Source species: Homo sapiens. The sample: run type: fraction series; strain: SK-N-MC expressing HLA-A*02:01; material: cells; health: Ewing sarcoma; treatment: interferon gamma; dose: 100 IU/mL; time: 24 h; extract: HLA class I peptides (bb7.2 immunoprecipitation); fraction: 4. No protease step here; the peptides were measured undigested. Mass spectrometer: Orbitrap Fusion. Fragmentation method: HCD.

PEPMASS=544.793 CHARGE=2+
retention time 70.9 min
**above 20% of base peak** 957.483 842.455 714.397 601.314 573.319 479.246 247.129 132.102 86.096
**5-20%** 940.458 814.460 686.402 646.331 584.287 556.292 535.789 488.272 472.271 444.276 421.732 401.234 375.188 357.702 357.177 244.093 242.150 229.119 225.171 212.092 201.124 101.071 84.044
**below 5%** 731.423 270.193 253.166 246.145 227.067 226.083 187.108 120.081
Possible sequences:
  RLMAEIQDL - 99%
Explained intensity: 92% | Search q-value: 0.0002 | Protein's organism: Homo sapiens | Neutral mass: 1087.571 Da
Marked peaks: 132.102: y1 | 247.129: y2 | 375.188: y3 | 488.272: y4 | 270.193: b2 | 401.234: b3 | 472.271: b4 | 601.314: b5 | 714.397: b6 | 357.702: b6++ | 842.455: b7 | 421.732: b7++ | 957.483: b8 | 479.246: b8++ | 229.119: y2-H2O | 357.177: y3-H2O | 253.166: b2-NH3 | 584.287: b5-NH3 | 940.458: b8-NH3 | 444.276: a4 | 573.319: a5 | 686.402: a6 | 814.460: a7 | 535.789: p-H2O++ | 242.150: int(IQ) | 244.093: int(QD) | 84.044: imm. E-H2O | 86.096: imm. L/I | 101.071: imm. Q